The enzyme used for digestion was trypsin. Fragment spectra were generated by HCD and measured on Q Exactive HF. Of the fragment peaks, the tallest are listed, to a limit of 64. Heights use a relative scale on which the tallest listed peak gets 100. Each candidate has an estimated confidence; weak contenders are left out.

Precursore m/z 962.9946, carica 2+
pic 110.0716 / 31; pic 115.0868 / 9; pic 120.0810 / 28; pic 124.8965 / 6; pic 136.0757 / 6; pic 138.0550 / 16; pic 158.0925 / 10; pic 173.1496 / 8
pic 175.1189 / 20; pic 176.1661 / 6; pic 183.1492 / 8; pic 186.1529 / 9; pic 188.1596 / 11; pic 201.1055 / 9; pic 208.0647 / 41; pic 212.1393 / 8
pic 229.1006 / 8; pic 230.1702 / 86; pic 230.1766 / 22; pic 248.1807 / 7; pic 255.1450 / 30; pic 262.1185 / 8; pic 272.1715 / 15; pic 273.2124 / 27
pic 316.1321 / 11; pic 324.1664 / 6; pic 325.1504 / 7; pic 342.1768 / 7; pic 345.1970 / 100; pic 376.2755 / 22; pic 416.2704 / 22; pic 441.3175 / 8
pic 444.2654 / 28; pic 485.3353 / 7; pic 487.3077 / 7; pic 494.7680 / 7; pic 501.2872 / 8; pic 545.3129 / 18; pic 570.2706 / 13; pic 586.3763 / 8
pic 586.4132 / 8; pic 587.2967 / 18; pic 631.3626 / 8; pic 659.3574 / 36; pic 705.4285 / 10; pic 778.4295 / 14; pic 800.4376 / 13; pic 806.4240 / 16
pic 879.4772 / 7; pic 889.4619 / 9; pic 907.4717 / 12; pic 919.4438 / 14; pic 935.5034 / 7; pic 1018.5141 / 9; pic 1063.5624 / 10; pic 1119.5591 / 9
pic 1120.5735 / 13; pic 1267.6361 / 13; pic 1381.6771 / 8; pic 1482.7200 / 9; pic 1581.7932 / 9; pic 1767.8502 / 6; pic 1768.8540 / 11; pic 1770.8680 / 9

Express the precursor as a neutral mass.
1923.975 Da, found by subtracting 1.00728 from the m/z and multiplying the difference by 2.

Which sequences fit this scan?
(+229.16)-DVTNFTVGGFAPMSPR 0.99

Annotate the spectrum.
175.1189 y(1), 272.1715 y(2), 587.2967 y(5), 919.4438 y(9), 1018.5141 y(10), 1119.5591 y(11), 345.1970 b(1), 444.2654 b(2), 545.3129 b(3), 659.3574 b(4), 806.4240 b(5), 907.4717 b(6), 1063.5624 b(8), 1120.5735 b(9), 158.0925 y(1)-NH3, 255.1450 y(2)-NH3, 342.1768 y(3)-NH3, 570.2706 y(5)-NH3, 889.4619 b(6)-H2O, 416.2704 a(2), 631.3626 a(4), 778.4295 a(5), 879.4772 a(6), 201.1055 int. PM-CO, 229.1006 int. PM, 262.1185 int. NF, 316.1321 int. PMS, 120.0810 immonium F, 230.1702 cleaved tag

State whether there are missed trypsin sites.
None were missed.

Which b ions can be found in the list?
b1, b2, b3, b4, b5, b6, b8 and b9.